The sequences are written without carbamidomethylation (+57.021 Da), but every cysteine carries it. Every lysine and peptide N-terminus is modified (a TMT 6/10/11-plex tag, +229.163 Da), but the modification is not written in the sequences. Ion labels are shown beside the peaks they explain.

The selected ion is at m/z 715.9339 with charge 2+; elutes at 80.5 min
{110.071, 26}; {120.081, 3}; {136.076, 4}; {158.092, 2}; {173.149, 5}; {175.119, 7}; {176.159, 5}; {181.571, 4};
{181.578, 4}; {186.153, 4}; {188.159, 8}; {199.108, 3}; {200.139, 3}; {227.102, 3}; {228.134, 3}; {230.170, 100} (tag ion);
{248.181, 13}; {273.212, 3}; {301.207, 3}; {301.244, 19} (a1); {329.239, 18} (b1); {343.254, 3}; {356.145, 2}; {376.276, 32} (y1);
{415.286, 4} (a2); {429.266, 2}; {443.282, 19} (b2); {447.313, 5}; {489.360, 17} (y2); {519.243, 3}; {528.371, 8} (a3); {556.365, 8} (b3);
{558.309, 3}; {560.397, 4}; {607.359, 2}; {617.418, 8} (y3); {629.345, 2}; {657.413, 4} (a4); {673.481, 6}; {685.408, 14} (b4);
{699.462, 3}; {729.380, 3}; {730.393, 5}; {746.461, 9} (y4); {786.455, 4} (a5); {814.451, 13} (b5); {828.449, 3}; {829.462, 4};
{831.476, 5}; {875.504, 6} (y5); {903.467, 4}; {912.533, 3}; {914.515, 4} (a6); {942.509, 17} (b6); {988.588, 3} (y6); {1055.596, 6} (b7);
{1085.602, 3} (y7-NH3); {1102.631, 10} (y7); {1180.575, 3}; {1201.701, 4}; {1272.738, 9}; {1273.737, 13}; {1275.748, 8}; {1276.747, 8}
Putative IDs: {"VNLEEQLK": "very high, 99%"}
Chemical formula: C58[13C]8H113N13[15N]2O19
Monoisotopic mass: 1429.8546 Da
Mass error: -1.0 ppm
Share of listed intensity explained: 61%
Backbone bonds with an ion: 7 of 7
Protein: Rab GTPase-binding effector protein 1 (Rabep1, O35551)
Protein positions: 777-784
Precursor neutral mass: 1429.853 Da
Order taken from the database: none

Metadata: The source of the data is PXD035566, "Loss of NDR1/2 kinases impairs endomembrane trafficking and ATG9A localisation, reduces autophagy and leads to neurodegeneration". The biological source of the sample is Mus musculus. Sample details: strain: C57BL/6J background; material: hippocampus; time: postnatal day 20; extract: total proteome (phospho-enrichment flow-through), high-pH reversed-phase fraction; tmt mix: 5 control and 5 Ndr1/2 double knockout hippocampi; fraction: high-pH fraction 4. Proteolytic enzyme: trypsin. The fragmentation method was HCD, and the measurements were made on Orbitrap Eclipse.